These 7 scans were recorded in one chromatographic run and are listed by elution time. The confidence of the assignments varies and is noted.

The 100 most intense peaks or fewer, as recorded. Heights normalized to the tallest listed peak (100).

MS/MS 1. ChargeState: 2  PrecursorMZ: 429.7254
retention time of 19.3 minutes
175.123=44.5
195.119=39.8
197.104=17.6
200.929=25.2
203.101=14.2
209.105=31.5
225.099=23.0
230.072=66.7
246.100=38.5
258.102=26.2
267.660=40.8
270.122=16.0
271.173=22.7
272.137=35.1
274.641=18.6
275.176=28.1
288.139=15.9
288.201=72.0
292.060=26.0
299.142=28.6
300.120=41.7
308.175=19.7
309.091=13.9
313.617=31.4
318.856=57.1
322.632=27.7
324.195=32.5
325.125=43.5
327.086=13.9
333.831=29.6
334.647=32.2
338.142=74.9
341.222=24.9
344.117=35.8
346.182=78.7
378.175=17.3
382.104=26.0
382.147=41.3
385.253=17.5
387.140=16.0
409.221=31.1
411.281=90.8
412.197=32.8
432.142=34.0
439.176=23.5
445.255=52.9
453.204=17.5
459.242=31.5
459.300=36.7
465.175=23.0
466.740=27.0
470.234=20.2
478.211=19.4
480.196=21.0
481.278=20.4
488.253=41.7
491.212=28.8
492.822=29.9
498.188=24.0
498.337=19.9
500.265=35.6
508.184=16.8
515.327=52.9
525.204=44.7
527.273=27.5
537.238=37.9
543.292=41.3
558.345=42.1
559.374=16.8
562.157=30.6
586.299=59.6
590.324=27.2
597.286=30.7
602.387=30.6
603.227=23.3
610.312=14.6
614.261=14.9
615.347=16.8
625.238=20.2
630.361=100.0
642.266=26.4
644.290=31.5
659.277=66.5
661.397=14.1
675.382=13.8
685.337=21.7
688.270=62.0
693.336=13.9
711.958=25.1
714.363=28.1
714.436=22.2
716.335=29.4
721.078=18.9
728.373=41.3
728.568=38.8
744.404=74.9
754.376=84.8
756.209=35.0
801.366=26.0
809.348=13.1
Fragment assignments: 271.173 -> y2-17; 288.201 -> y2; 327.086 -> b3-17; 344.117 -> b3; 515.327 -> y4; 630.361 -> y5; 744.404 -> y6
Leading candidate: NNDNLLR
Est. probability: 0.55

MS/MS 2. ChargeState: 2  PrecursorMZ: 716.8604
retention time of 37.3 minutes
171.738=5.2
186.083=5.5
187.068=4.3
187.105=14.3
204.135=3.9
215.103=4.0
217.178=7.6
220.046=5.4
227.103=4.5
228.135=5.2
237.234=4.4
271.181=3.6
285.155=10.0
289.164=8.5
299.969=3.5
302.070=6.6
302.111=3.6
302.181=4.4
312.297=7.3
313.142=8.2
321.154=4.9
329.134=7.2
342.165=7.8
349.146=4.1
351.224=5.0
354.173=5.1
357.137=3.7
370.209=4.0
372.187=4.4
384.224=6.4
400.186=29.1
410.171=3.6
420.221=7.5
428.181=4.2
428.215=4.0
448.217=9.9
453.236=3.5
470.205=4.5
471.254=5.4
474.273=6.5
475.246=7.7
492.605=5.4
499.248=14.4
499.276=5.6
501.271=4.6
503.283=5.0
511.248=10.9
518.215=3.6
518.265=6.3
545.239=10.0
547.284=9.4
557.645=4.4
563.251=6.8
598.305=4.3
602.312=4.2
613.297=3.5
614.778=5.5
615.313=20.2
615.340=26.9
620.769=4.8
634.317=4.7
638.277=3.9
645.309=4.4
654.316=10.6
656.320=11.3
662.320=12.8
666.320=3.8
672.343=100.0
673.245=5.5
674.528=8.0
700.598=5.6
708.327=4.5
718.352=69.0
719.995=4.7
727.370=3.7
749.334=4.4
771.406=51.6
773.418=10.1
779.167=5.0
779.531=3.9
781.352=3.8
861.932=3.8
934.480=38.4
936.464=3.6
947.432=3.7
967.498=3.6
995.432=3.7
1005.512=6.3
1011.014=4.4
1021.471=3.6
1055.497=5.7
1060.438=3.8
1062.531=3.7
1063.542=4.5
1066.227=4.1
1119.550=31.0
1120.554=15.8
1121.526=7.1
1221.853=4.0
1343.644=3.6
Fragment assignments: 187.105 -> a2; 215.103 -> b2; 285.155 -> internal-VGGA; 289.164 -> y2; 400.186 -> y3-17; 428.215 -> b5; 471.254 -> a6; 499.248 -> b6; 518.265 -> y4; 598.305 -> y5-17; 615.313 -> y5; 634.317 -> a7; 662.320 -> b7; 672.343 -> y6; 771.406 -> y7; 934.480 -> y8; 1005.512 -> y9; 1062.531 -> y10; 1063.542 -> y10 M+1; 1119.550 -> y11; 1120.554 -> y11 M+1
Leading candidate: VDVGGAYVGPTQNR
Est. probability: 0.99

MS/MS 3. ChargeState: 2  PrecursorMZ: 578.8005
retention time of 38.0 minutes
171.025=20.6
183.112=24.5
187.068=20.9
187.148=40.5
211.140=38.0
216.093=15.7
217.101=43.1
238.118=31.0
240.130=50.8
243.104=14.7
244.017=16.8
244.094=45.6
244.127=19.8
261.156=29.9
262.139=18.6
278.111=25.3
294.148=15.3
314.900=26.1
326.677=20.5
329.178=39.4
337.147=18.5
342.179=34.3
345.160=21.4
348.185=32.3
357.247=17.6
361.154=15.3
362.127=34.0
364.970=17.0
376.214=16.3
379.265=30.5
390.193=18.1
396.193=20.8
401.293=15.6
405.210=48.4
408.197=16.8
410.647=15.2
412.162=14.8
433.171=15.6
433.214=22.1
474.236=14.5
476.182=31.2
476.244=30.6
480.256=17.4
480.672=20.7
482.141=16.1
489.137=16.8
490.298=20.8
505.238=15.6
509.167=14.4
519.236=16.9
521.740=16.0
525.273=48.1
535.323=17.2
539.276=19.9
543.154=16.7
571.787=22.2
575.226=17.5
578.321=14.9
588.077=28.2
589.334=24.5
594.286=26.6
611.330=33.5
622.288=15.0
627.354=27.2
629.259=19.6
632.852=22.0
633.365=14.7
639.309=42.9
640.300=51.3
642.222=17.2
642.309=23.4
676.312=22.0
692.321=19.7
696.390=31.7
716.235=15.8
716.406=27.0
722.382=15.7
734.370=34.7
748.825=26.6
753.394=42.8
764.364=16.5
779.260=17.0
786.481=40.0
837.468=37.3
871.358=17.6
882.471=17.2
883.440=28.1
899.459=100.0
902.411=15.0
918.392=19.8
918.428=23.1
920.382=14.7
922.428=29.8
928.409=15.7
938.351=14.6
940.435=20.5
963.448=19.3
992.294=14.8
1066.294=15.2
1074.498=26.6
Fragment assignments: 240.130 -> b3-18; 244.127 -> y2-17; 261.156 -> y2; 405.210 -> b4; 525.273 -> y4; 622.288 -> y5-17; 639.309 -> y5; 899.459 -> y7
Leading candidate: GTVFINTYNK
Est. probability: 0.99

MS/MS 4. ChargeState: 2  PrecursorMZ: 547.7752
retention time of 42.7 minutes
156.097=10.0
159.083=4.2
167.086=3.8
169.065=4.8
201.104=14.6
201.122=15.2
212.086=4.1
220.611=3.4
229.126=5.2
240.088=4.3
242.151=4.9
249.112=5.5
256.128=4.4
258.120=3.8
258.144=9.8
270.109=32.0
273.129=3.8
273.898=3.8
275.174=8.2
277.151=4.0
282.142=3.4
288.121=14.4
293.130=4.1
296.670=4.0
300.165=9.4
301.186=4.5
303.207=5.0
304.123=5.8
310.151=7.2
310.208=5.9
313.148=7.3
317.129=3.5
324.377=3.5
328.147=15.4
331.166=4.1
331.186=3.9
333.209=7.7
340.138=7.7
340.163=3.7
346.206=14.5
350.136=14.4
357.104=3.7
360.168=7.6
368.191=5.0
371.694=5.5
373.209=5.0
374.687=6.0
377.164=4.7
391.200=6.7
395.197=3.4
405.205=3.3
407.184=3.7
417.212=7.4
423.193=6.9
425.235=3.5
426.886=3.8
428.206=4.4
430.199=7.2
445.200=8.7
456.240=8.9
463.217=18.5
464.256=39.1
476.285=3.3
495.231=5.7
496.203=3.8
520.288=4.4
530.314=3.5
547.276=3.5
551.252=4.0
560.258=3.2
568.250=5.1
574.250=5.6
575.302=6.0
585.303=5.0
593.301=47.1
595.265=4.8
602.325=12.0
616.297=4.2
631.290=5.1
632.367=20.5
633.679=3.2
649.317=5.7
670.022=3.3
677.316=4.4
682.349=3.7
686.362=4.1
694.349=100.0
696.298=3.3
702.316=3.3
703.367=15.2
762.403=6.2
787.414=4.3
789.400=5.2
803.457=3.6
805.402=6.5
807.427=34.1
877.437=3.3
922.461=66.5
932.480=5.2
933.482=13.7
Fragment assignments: 229.126 -> y2-17; 270.109 -> b3-18; 288.121 -> b3; 300.165 -> y3-17; 464.256 -> y4; 575.302 -> y5-18; 593.301 -> y5; 631.290 -> b6; 677.316 -> y6-17; 694.349 -> y6; 807.427 -> y7; 922.461 -> y8
Leading candidate: ATDLTEFAAR
Est. probability: 0.99

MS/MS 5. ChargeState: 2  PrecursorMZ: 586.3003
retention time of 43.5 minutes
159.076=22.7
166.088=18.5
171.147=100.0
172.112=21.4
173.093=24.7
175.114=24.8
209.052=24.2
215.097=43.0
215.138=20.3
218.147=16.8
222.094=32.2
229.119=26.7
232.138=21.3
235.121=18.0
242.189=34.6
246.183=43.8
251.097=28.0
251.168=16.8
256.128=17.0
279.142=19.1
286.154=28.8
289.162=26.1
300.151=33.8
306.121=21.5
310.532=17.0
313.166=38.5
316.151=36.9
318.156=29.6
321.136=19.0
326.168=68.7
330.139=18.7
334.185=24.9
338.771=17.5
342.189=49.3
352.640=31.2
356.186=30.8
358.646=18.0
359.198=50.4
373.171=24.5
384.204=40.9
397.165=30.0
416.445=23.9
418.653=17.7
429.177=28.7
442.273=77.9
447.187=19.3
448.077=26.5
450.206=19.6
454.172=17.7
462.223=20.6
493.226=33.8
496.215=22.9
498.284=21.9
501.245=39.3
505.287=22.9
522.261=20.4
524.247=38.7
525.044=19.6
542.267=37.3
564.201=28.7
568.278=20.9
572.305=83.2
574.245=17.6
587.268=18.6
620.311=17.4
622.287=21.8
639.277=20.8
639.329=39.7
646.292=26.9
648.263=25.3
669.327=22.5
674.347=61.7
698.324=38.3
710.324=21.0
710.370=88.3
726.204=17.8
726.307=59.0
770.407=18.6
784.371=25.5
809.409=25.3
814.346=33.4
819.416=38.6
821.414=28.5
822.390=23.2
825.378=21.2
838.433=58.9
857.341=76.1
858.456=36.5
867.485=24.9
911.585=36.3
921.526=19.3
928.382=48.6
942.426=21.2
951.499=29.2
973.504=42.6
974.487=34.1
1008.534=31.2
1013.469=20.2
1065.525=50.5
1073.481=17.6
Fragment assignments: 246.183 -> y2; 639.329 -> y5; 710.370 -> y6; 821.414 -> y7-17; 838.433 -> y7; 951.499 -> y8; 1008.534 -> y9
Leading candidate: YGLQAYTEVK
Est. probability: 0.90

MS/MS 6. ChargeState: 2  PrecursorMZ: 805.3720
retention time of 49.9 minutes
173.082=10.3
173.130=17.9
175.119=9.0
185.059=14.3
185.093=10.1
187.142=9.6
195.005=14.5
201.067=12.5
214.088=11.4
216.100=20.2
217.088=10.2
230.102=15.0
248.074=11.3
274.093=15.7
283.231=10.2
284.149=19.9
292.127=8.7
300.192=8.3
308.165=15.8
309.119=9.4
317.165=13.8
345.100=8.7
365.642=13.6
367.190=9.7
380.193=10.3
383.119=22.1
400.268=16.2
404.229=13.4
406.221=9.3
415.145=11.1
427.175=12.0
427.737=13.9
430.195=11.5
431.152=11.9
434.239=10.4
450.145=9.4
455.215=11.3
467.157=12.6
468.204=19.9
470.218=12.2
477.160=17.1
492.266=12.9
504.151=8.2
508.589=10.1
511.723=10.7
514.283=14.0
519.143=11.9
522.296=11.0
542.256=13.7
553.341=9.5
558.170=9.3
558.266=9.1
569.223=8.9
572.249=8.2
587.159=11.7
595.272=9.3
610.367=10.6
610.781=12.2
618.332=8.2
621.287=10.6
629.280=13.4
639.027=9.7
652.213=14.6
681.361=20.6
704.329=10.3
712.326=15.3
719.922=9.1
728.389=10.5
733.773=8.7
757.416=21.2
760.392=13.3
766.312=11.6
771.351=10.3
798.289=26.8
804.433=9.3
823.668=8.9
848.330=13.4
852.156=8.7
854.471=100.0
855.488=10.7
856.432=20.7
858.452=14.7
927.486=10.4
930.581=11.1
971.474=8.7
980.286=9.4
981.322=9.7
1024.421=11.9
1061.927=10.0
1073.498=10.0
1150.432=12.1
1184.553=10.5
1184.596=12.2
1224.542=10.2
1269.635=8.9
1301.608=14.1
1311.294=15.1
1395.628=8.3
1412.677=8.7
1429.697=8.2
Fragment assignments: 175.119 -> y1; 427.737 -> y8^2; 757.416 -> y7; 854.471 -> y8; 1184.596 -> y11
Leading candidate: FYDSENPPGSEVLR
Est. probability: 0.60

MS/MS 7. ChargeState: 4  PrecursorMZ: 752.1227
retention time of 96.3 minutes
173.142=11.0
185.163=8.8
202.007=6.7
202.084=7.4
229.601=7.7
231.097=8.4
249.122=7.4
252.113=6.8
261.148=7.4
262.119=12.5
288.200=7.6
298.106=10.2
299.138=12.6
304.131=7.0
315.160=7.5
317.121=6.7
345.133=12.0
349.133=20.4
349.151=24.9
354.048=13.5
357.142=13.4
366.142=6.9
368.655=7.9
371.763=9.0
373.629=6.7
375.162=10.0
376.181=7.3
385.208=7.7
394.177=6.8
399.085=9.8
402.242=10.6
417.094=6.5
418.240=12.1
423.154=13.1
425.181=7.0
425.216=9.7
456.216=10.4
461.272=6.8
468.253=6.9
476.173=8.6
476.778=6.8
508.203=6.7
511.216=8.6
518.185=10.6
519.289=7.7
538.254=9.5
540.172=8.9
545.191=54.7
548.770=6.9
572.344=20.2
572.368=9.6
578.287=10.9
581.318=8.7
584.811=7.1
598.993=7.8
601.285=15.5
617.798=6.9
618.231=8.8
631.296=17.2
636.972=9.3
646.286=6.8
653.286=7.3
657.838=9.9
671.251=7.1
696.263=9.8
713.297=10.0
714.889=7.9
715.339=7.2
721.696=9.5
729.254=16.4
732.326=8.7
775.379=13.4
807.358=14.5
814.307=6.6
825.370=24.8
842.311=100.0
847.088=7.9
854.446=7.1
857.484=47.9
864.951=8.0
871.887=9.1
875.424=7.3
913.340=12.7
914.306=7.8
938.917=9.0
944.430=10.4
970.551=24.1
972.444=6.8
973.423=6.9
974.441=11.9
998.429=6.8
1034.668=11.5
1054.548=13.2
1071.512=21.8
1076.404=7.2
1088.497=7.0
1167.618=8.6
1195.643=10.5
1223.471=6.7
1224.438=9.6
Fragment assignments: 402.242 -> y4; 425.181 -> b4; 476.778 -> y10-18^2; 538.254 -> b5; 572.344 -> y6; 617.798 -> b11^2; 653.286 -> b6; 807.358 -> b8-18; 825.370 -> b8; 857.484 -> y9; 970.551 -> y10; 972.444 -> b9; 1071.512 -> b10
Leading candidate: GHTEIDTAFVYAN(deam)GQSETILGDLGLGLGR
Est. probability: 0.85

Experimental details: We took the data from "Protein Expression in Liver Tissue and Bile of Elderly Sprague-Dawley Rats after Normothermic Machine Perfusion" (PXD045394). The specimen is from Rattus norvegicus. Liver tissue homogenized and lyophilized; bile after 6 h perfusion; FASP digestion and desalting; nanoHPLC (UltiMate 3000) coupled to ESI-QTOF Impact II; ProteinScape label-free quantification, emPAI for bile. Recorded for this sample: strain: Sprague-Dawley; material: liver tissue. Proteins were cut into peptides with trypsin. Source instrument: impact II.